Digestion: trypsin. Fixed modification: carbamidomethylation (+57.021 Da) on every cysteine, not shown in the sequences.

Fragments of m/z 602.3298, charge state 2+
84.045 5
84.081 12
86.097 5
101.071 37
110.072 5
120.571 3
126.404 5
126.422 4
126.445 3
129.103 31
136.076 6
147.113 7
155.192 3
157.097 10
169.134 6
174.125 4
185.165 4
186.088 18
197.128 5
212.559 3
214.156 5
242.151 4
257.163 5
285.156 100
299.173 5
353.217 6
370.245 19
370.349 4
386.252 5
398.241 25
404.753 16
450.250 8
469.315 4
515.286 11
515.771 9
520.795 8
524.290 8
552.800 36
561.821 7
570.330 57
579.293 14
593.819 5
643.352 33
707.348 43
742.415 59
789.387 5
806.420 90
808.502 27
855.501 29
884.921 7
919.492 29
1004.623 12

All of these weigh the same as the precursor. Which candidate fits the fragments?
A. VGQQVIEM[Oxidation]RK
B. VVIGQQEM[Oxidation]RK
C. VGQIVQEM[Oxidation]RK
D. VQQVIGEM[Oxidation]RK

C.

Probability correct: 0.99
Peak identities:
84.045  imm(E-H2O)
84.081  imm(K-NH3)
86.097  imm(L/I)
101.071  imm(Q)
129.103  a2
147.113  y1
157.097  b2
186.088  internal-GQ
214.156  internal-QI-CO
242.151  internal-QI
257.163  a3
285.156  b3
299.173  internal-GQI
370.245  a4
386.252  y3-CH4SO
398.241  b4
450.250  y3
515.771  y8-NH3 2+
520.795  y9-CH4SO 2+
524.290  y8 2+
552.800  y9 2+
570.330  prec-CH4SO 2+
579.293  y4
593.819  prec-NH3 2+
643.352  y5-CH4SO
707.348  y5
789.387  y6-NH3
806.420  y6
855.501  y7-CH4SO